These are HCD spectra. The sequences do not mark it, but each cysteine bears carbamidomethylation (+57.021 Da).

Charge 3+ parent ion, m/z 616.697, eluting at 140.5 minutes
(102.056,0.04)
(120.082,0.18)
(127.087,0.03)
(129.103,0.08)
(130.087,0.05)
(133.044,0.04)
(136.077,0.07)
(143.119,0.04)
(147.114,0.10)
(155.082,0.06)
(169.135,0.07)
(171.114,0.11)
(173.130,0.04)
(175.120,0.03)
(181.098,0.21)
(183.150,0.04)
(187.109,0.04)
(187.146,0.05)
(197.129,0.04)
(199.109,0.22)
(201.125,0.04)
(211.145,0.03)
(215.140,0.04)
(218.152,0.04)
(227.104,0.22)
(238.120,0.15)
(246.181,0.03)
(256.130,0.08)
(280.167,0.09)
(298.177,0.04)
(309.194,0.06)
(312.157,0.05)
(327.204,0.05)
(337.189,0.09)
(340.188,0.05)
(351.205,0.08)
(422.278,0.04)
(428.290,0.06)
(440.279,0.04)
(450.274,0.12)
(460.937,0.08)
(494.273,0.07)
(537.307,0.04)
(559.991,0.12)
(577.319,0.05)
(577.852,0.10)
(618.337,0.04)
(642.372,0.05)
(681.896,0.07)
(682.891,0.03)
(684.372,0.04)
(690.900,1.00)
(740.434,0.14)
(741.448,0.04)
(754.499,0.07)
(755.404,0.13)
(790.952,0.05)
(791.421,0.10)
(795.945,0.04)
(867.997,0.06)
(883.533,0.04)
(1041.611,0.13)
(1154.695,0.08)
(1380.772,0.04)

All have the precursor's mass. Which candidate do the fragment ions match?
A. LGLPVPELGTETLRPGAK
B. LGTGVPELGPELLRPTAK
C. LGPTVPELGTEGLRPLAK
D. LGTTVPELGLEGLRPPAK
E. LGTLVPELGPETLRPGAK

The answer is C.

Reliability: 99%
Marked peaks: Imm-E = 102.056 | internal GP-CO = 127.087 | y(1)-H2O = 129.103 | y(1)-NH3 = 130.087 | a(2) = 143.119 | y(1) = 147.114 | internal GP = 155.082 | internal VP-CO = 169.135 | b(2) = 171.114 | internal PT-H2O = 181.098 | internal PL-CO = 183.150 | internal VP = 197.129 | internal PT = 199.109 | y(2)-NH3 = 201.125 | internal PL = 211.145 | y(2) = 218.152 | internal PE = 227.104 | internal GPT-H2O = 238.120 | internal GPT = 256.130 | internal PTV-H2O = 280.167 | internal PTV = 298.177 | internal PEL = 340.188 | b(4)-H2O = 351.205 | y(4) = 428.290 | b(5)-H2O = 450.274 | y(16)+++ = 559.991 | y(11)++ = 577.852 | y(12)++ = 642.372 | y(13)-H2O++ = 681.896 | y(13)++ = 690.900 | y(14)++ = 740.434 | y(7) = 754.499 | y(15)++ = 790.952 | y(17)++ = 867.997 | y(8) = 883.533 | y(10) = 1041.611 | y(11) = 1154.695